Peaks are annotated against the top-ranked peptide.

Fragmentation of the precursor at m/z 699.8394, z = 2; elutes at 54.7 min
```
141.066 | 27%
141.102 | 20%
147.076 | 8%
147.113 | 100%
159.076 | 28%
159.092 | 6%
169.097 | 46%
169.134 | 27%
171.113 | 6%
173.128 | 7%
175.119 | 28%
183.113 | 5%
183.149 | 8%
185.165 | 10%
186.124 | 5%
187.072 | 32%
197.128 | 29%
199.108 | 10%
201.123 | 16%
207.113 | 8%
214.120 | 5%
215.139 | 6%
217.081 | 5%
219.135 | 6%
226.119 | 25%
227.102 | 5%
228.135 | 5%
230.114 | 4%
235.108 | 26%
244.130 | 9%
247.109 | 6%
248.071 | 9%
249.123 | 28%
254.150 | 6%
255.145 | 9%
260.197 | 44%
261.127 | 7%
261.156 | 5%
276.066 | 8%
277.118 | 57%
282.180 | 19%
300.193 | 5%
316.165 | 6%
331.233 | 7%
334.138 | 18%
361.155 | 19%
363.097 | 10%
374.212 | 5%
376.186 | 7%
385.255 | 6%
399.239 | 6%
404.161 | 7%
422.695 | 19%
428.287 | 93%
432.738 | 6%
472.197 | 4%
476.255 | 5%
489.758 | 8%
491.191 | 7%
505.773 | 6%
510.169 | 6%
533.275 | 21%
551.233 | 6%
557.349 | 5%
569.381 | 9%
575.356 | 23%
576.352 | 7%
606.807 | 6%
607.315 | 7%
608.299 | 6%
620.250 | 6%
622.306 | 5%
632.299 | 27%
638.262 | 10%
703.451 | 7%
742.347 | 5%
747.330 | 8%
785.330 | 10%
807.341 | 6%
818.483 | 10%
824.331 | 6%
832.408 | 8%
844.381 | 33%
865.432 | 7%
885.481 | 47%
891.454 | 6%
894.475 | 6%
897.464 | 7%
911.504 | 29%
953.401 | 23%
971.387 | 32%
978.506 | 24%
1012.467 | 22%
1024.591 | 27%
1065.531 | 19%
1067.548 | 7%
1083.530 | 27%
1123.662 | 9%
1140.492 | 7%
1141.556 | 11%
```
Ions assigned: y1 = 147.11 | y2 = 260.20 | y3 = 331.23 | y4 = 428.29 | y5 = 575.36 | y6 = 703.45 | y7 = 818.48 | y8 = 978.51 | y8(2+) = 489.76 | y9 = 1065.53 | y9(2+) = 533.28 | y10(2+) = 606.81 | b2 = 187.07 | b3 = 334.14 | b7 = 824.33 | b8 = 971.39 | a2 = 159.08 | int PAI = 282.18 | int FPA = 316.17 | int SC[+57.0215]D = 363.10 | int C[+57.0215]DK = 404.16 | int SC[+57.0215]DK = 491.19 | int DFSC[+57.0215] = 510.17 | int C[+57.0215]DKF = 551.23
Best hit: ADFSC[+57.0215]DKFPAIK 99%
Modified residues: carbamidomethylation on C5 | Elemental formula: C63H95N15O19S | Calculated monoisotopic mass: 1397.6649 Da | Precursor mass error: -0.5 ppm | Share of listed intensity explained: 36% | Bond coverage: 10 of 11 | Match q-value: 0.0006 | From protein: protein-glutamine gamma-glutamyltransferase (TGM3, F6YMM5) | Protein's organism: Equus caballus | Precursor neutral mass: 1397.664 Da | Order not shown by the fragments: A1-D2

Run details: Organism of origin: Equus caballus. The protease used was trypsin. Method used for fragmentation: HCD.